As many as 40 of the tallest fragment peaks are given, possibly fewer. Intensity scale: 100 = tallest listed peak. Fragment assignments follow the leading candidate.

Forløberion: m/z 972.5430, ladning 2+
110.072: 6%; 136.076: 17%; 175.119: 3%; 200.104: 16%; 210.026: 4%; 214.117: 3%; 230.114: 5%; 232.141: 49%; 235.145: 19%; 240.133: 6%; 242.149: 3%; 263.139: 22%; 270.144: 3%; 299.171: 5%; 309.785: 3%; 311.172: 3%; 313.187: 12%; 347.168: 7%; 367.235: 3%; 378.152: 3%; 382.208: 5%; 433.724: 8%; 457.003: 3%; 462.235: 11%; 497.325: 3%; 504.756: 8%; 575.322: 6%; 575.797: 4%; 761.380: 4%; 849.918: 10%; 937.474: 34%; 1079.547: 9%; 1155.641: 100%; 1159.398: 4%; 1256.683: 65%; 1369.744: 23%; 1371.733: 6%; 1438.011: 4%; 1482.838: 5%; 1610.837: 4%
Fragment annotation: 175.119 -> y1 | 232.141 -> y2 | 347.168 -> y3 | 761.380 -> y7 | 1155.641 -> y11 | 1256.683 -> y12 | 263.139 -> b2 | 462.235 -> b4 | 575.322 -> b5 | 235.145 -> a2 | 200.104 -> internal AQ | 242.149 -> internal QL | 270.144 -> internal TPA | 299.171 -> internal VAQ | 313.187 -> internal AQL | 136.076 -> immonium Y
Peptide: YVAQLLTPALIIAETN(deam)GR (prob. 0.99)
PTMs: deamidation on N16
Molecular formula: C88H146N22O27
Calculated mass: 1943.0728 Da
Mass error: -0.7 ppm
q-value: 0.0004
Source protein: RuvB-like helicase (Tb04.2L9.390, Q581V4)
Protein positions: 407-424
Neutral mass: 1943.071 Da

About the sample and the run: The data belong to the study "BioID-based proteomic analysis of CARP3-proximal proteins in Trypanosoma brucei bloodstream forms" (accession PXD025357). Biological source: Trypanosoma brucei. Sample details: material: cells; time: bloodstream form. Peptides were produced with trypsin as the protease. The mass spectrometer was Q Exactive. Peaks come from MaxQuant's processed lists, in which most multiply charged fragments are given as 1+.